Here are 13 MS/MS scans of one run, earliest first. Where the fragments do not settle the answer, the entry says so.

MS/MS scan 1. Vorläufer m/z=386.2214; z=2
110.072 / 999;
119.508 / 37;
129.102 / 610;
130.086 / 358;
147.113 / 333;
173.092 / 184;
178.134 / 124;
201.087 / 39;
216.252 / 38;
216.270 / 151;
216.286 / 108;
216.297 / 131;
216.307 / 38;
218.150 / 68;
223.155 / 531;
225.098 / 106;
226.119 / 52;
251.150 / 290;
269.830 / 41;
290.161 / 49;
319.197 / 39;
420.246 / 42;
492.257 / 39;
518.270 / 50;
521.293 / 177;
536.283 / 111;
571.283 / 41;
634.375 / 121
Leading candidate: HLTTTAK [toss-up] or HITTTAK [toss-up]
Annotated peaks for the first candidate:
- 110.072: immonium H
- 129.102: y_1-H2O
- 130.086: y_1-NH3
- 147.113: y_1
- 173.092: TA internal
- 218.150: y_2
- 223.155: a_2
- 251.150: b_2
- 319.197: y_3
- 420.246: y_4
- 521.293: y_5
- 536.283: b_5-H2O
- 634.375: y_6

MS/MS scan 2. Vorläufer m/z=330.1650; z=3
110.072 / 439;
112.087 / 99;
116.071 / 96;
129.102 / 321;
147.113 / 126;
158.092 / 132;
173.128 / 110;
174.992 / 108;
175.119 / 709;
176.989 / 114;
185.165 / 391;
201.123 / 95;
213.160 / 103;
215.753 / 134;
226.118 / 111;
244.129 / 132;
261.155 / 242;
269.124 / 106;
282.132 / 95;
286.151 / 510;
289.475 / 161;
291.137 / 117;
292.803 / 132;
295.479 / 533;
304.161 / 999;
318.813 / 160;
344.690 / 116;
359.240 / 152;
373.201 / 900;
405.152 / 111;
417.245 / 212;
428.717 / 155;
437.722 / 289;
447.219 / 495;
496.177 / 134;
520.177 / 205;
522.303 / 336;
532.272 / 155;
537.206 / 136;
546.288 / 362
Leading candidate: NEGRDLER [near certain]
Annotated peaks:
- 112.087: immonium R-NH3
- 158.092: y_1-NH3
- 175.119: y_1
- 286.151: y_2-H2O
- 304.161: y_2
- 344.690: y_5^2
- 373.201: y_6^2
- 417.245: y_3
- 428.717: y_7-H2O^2
- 437.722: y_7^2
- 532.272: y_4

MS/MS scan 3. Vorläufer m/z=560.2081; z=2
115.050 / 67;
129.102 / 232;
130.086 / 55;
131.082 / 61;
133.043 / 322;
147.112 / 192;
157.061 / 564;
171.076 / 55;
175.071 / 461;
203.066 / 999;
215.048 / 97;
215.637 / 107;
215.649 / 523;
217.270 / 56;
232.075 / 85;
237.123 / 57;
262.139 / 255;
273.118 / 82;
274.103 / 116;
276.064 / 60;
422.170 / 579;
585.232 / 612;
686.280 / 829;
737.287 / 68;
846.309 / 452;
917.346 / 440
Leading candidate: SDAC(cam)TYC(cam)DK [near certain]
Annotated peaks:
- 129.102: y_1-H2O
- 130.086: y_1-NH3
- 133.043: immonium C(cam)
- 147.112: y_1
- 175.071: a_2
- 203.066: b_2
- 232.075: AC(cam) internal
- 262.139: y_2
- 274.103: b_3
- 276.064: C(cam)D internal
- 422.170: y_3
- 585.232: y_4
- 686.280: y_5
- 846.309: y_6
- 917.346: y_7

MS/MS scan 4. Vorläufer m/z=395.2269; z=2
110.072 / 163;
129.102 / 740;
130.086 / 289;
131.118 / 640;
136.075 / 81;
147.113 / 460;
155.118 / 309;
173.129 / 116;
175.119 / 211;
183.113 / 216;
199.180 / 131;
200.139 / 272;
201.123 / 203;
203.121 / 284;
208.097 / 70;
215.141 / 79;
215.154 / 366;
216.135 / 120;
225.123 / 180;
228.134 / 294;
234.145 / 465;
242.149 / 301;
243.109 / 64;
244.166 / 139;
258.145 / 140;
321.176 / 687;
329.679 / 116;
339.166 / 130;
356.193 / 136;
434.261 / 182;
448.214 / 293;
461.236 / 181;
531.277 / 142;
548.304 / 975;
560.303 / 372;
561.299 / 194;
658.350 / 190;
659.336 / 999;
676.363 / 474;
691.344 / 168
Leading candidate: LQNLSSK [very likely]
Annotated peaks:
- 129.102: y_1-H2O
- 130.086: y_1-NH3
- 147.113: y_1
- 173.129: LS-CO internal
- 183.113: LS-H2O internal
- 200.139: NL-CO internal
- 201.123: LS internal
- 216.135: y_2-H2O
- 225.123: b_2-NH3
- 228.134: NL internal
- 234.145: y_2
- 242.149: b_2
- 243.109: QN internal
- 321.176: y_3
- 329.679: y_6-H2O^2
- 339.166: b_3-NH3
- 356.193: b_3
- 434.261: y_4
- 531.277: y_5-NH3
- 548.304: y_5
- 658.350: y_6-H2O
- 659.336: y_6-NH3
- 676.363: y_6

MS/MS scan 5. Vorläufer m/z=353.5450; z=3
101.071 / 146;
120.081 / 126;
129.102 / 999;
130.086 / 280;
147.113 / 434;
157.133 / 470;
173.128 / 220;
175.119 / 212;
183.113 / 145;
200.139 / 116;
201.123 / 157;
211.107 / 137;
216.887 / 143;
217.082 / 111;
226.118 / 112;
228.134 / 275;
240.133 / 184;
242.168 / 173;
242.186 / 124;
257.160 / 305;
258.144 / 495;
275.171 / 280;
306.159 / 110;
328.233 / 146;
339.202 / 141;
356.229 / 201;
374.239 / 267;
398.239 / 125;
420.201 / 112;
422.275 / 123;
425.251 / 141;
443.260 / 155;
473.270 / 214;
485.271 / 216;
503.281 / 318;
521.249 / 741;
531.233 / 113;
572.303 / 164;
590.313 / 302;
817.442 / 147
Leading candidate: IKNLSEVQK [near certain]
Annotated peaks:
- 101.071: immonium Q
- 129.102: y_1-H2O
- 130.086: y_1-NH3
- 147.113: y_1
- 242.186: b_2
- 257.160: y_2-H2O
- 258.144: y_2-NH3
- 275.171: y_2
- 328.233: a_3
- 339.202: b_3-NH3
- 356.229: b_3
- 374.239: y_3
- 443.260: KNLS internal
- 473.270: y_8^2
- 485.271: y_4-H2O
- 503.281: y_4
- 572.303: y_5-H2O
- 590.313: y_5
- 817.442: y_7

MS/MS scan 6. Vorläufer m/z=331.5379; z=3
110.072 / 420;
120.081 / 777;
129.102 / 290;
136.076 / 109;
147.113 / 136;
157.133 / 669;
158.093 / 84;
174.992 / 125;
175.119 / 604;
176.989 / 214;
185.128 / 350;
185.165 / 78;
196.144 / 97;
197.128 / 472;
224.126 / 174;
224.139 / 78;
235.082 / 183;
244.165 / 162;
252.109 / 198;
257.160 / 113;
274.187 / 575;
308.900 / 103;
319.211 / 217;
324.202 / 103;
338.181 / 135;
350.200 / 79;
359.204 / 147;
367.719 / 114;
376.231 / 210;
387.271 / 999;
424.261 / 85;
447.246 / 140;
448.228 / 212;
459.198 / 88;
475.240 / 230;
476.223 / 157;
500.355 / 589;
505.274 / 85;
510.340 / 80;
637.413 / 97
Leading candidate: QLNHIIVR [near certain]
Annotated peaks:
- 110.072: immonium H
- 158.093: y_1-NH3
- 175.119: y_1
- 224.139: b_2-H2O
- 252.109: NH internal
- 257.160: y_2-NH3
- 274.187: y_2
- 319.211: y_5^2
- 338.181: b_3-H2O
- 367.719: y_6-NH3^2
- 376.231: y_6^2
- 387.271: y_3
- 424.261: y_7-NH3^2
- 475.240: b_4-H2O
- 476.223: b_4-NH3
- 500.355: y_4
- 637.413: y_5

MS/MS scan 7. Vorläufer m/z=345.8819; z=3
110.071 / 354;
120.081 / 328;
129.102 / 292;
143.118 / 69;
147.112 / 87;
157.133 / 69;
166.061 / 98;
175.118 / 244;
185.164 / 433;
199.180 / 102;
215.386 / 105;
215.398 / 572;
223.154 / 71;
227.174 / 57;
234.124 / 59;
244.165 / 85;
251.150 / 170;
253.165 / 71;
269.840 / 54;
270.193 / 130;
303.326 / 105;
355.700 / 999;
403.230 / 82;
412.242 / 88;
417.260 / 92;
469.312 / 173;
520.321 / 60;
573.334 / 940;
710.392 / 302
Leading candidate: LVIHGLVER [very likely]
Annotated peaks:
- 110.071: immonium H
- 175.118: y_1
- 185.164: a_2
- 223.154: IH-CO internal
- 251.150: IH internal
- 355.700: y_6^2
- 403.230: y_3
- 412.242: y_7^2
- 520.321: b_5
- 573.334: y_5
- 710.392: y_6

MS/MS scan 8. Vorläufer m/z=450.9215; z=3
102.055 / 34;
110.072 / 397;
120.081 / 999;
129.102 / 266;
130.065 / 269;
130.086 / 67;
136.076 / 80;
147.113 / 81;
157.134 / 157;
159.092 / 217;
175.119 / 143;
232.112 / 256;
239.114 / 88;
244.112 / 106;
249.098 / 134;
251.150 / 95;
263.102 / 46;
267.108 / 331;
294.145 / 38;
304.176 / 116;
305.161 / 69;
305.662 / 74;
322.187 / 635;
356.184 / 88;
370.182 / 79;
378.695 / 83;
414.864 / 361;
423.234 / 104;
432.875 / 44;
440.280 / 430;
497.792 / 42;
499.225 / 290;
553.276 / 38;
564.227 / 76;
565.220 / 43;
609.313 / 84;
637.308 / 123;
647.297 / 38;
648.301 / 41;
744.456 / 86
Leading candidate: unassigned

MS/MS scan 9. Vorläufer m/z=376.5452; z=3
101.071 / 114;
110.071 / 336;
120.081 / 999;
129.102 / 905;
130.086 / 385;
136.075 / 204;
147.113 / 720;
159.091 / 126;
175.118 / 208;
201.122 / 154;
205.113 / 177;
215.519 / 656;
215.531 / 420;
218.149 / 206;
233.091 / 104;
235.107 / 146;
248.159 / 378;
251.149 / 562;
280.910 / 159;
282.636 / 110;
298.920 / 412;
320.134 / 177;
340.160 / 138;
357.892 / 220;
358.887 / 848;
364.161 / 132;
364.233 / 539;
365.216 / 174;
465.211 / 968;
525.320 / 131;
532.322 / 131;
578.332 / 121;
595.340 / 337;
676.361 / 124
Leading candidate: no confident match

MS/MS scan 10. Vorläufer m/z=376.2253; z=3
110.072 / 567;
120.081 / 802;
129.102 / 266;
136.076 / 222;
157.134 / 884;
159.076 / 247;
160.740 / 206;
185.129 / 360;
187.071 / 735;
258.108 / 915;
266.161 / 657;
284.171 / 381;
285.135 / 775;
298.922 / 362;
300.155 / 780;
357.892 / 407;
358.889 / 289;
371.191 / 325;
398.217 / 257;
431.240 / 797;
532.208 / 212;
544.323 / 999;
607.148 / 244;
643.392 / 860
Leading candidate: LADALVIFHK [near certain]
Annotated peaks:
- 110.072: immonium H
- 120.081: immonium F
- 129.102: y_1-H2O
- 157.134: a_2
- 159.076: AD-CO internal
- 185.129: b_2
- 187.071: AD internal
- 258.108: ADA internal
- 266.161: y_2-H2O
- 284.171: y_2
- 285.135: FH internal
- 300.155: b_3
- 371.191: b_4
- 398.217: IFH internal
- 431.240: y_3
- 544.323: y_4
- 643.392: y_5

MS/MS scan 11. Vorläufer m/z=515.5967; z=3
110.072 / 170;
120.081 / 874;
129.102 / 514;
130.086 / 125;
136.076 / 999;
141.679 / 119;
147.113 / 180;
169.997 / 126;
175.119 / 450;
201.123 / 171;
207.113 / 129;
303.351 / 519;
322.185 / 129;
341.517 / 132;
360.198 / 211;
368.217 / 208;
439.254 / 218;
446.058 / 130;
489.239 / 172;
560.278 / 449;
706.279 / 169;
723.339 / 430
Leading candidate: no reliable match

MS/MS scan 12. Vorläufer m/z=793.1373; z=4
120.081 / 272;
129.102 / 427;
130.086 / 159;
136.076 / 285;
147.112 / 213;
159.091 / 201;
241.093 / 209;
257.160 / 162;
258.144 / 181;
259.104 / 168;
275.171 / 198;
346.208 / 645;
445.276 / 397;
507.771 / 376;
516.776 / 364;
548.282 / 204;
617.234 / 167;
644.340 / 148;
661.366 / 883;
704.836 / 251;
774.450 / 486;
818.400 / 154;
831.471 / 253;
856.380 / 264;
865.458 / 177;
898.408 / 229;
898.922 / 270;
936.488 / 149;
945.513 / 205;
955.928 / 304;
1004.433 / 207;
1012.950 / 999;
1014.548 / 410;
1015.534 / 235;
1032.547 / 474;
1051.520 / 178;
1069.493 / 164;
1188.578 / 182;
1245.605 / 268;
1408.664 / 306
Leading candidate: unidentified

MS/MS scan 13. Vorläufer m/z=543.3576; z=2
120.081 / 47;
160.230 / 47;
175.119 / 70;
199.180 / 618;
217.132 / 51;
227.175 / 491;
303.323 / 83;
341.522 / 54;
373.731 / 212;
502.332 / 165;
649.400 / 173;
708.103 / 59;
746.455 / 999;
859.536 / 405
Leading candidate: IILPFTLLR [very likely]
Annotated peaks:
- 120.081: immonium F
- 175.119: y_1
- 199.180: a_2
- 227.175: b_2
- 373.731: y_6^2
- 502.332: y_4
- 649.400: y_5
- 746.455: y_6
- 859.536: y_7

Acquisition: Sample details: organism: microbial mat metagenome (Epsilon- and Gammaproteobacteria); material: filamentous microbial biofilm; setting: shallow-water marine gas vent, about 3 m depth; extract: total protein, Laemmli buffer and urea, in-gel trypsin digest; method: label-free nanoLC-MS/MS, C18, Q Exactive HF, data-dependent acquisition. Digestion of the proteins employed trypsin.